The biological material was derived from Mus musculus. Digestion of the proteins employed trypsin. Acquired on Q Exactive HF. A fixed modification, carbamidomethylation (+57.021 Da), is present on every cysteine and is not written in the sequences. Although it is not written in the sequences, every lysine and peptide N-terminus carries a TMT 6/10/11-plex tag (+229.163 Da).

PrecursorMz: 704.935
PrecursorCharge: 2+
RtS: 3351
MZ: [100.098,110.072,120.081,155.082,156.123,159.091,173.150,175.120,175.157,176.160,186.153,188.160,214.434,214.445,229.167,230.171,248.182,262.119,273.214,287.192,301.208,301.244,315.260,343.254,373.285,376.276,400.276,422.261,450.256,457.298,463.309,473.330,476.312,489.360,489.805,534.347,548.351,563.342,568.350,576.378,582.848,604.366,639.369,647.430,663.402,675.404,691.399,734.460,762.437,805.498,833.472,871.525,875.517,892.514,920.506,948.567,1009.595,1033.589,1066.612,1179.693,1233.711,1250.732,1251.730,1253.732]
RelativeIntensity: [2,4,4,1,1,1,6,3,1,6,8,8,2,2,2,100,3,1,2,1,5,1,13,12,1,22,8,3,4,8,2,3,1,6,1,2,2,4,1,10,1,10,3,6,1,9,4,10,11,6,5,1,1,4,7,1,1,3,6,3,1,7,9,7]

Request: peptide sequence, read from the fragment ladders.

Precursor m/z = 704.935, charge = 2+, neutral mass = 1407.855 Da.

Take water plus a proton (19.018) as the start and read the y series from the C-terminus:
y1 376.276: +357.258 = K(+229.16)
y2 489.360: +113.084 = L/I
y4 647.430: +158.070 = a mass that would fit A + S, or G + T
y5 734.460: +87.030 = S
y6 805.498: +71.038 = A
y8 1009.595: +204.097 = a mass that would fit F + G
y9 1066.612: +57.017 = G
Beyond the last y ion, up to the whole peptide (MH+): 342.25 = L/I with the terminal +229.16

With a proton (1.007) as the starting point, the b ladder from the N-terminus reads:
b1 343.254: +342.247 = L/I with the terminal +229.16
b2 400.276: +57.022 = G
b3 457.298: +57.022 = G
b4 604.366: +147.068 = F
b5 675.404: +71.038 = A
b6 762.437: +87.033 = S
b7 833.472: +71.035 = A
b8 920.506: +87.034 = S
b9 1033.589: +113.083 = L/I
Final b -> MH+ less water: 357.26 = K(+229.16)

The spectrum matches LGGFASASLK, whose calculated mass is 1407.849 Da. The mass differences alone cannot distinguish L from I.

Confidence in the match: 0.99
Peak identities: {"376.28": "y1", "489.36": "y2", "647.43": "y4", "734.46": "y5", "805.50": "y6", "1009.60": "y8", "1066.61": "y9", "343.25": "b1", "400.28": "b2", "457.30": "b3", "604.37": "b4", "675.40": "b5", "762.44": "b6", "833.47": "b7", "920.51": "b8", "1033.59": "b9", "315.26": "a1", "892.51": "a8", "262.12": "internal GGF", "120.08": "immonium F", "230.17": "cleaved tag"}